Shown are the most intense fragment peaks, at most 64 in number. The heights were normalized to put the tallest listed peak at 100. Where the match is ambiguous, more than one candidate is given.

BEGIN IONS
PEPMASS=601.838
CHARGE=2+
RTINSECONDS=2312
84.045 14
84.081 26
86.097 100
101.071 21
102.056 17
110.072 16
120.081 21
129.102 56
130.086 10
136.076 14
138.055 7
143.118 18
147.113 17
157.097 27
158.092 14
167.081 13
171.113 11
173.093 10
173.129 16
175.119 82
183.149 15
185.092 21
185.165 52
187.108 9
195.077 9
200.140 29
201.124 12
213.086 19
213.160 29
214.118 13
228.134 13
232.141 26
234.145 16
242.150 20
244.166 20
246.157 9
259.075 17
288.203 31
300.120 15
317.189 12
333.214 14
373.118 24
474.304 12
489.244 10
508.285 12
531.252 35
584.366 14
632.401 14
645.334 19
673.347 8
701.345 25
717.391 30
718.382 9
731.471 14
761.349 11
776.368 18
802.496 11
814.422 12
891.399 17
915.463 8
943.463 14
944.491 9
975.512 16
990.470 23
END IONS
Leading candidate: SPDTAVSIVVSK (low, 50%); SPDTAVSLVVSK (low, 50%)
The sequence fits with Ile and with Leu.
Fragment ions under the best match: 147.113: y1, 234.145: y2, 333.214: y3, 632.401: y6, 731.471: y7, 802.496: y8, 185.092: b2, 300.120: b3, 129.102: y1-H2O, 130.086: y1-NH3, 167.081: b2-H2O, 157.097: a2, 84.081: K-NH3 immonium, 86.097: L/I immonium

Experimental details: The sample was taken from Streptomyces peucetius subsp. caesius. Enzyme: trypsin. Instrument used: Q Exactive HF. Fragmentation used: HCD.